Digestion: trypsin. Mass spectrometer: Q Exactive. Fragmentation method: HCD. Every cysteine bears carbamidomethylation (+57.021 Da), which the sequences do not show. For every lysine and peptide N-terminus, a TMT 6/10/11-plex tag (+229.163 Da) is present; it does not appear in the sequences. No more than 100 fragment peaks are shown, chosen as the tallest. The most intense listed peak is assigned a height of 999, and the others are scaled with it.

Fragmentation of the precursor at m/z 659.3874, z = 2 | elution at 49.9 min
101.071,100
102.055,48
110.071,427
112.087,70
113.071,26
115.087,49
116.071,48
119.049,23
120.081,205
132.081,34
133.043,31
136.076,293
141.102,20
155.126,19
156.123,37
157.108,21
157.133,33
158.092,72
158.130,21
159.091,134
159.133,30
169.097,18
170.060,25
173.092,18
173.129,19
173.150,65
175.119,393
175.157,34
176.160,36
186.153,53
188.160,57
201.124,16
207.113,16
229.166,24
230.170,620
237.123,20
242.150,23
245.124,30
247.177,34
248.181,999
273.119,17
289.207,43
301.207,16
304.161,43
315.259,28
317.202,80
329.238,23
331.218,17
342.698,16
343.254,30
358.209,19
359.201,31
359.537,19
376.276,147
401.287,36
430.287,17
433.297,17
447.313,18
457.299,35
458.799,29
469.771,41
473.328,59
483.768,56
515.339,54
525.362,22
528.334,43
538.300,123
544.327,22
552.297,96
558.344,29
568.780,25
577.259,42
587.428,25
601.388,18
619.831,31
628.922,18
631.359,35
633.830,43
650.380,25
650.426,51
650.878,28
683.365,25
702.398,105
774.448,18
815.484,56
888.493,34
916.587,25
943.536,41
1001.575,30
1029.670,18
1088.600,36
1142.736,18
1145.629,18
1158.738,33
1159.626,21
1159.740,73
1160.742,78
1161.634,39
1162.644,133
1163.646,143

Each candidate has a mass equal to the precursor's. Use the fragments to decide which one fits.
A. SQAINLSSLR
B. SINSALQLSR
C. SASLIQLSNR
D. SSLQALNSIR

B. Series b and y, matched ions: 4 for A, 11 for B, 3 for C and 4 for D.

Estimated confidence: 0.99
Annotated peaks: imm. Q 101.071, imm. R-17 112.087, y1-18 157.108, y1-17 158.092, y1 175.119, tag ion 230.170, y2-17 245.124, a1 289.207, b1 317.202, y3-17 358.209, b2 430.287, b3 544.327, b4 631.359, p-18^2 650.380, p-17^2 650.878, b5 702.398, y7 774.448, b6 815.484, y8 888.493, b7 943.536, y9 1001.575